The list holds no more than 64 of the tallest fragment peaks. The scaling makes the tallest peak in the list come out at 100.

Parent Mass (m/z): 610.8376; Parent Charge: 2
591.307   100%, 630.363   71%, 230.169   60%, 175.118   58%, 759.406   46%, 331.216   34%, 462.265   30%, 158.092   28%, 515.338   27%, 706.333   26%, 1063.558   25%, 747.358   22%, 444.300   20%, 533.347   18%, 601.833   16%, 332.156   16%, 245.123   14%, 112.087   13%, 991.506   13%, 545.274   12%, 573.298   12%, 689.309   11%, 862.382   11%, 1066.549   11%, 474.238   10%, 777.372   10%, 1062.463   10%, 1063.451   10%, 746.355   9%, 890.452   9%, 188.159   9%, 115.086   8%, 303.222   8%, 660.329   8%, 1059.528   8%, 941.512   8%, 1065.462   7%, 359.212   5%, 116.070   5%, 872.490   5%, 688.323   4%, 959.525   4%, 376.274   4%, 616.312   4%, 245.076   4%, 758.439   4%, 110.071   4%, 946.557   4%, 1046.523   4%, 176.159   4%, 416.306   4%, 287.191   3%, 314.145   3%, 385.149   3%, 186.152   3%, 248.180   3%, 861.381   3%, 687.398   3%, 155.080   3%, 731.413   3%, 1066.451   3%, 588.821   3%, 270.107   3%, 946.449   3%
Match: [TMT6plex]-TLADELSSR 99%
Modifications: a TMT 6/10/11-plex tag on the N-terminus | Formula: C48[13C]4H90N13[15N]O19 | Error: -0.4 ppm | Intensity explained: 71% | Backbone bonds with an ion: 8 of 8 | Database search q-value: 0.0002 | Species: Chlamydomonas reinhardtii | Measured neutral mass: 1219.661 Da
What each peak is:
591.307   100% y5, 630.363   71% b4, 230.169   60% intact tag, 175.118   58% y1, 759.406   46% b5, 331.216   34% b1, 462.265   30% y4, 158.092   28% y1-NH3, 515.338   27% b3, 706.333   26% y6, 1063.558   25% n/a, 747.358   22% n/a, 444.300   20% b2, 533.347   18% n/a, 601.833   16% prec-H2O^2, 332.156   16% y3-NH3, 245.123   14% y2-NH3, 112.087   13% immonium R-NH3, 991.506   13% n/a, 545.274   12% n/a, 573.298   12% y5-H2O, 689.309   11% y6-NH3, 862.382   11% n/a, 1066.549   11% n/a, 474.238   10% n/a, 777.372   10% y7, 1062.463   10% n/a, 1063.451   10% n/a, 746.355   9% n/a, 890.452   9% y8, 188.159   9% n/a, 115.086   8% n/a, 303.222   8% a1, 660.329   8% n/a, 1059.528   8% n/a, 941.512   8% b7-H2O, 1065.462   7% n/a, 359.212   5% n/a, 116.070   5% n/a, 872.490   5% b6, 688.323   4% y6-H2O, 959.525   4% b7, 376.274   4% n/a, 616.312   4% n/a, 245.076   4% int. DE, 758.439   4% n/a, 110.071   4% n/a, 946.557   4% n/a, 1046.523   4% n/a, 176.159   4% n/a, 416.306   4% a2, 287.191   3% n/a, 314.145   3% n/a, 385.149   3% n/a, 186.152   3% n/a, 248.180   3% n/a, 861.381   3% n/a, 687.398   3% n/a, 155.080   3% n/a, 731.413   3% a5, 1066.451   3% n/a, 588.821   3% n/a, 270.107   3% n/a, 946.449   3% n/a

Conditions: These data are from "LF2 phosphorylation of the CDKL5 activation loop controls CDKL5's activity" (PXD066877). In terms of species, the sample is from Chlamydomonas reinhardtii. Recorded for this sample: method: TMT 6-plex, Q Exactive Plus. Enzyme used for proteolysis: trypsin. Which fragmentation method? HCD.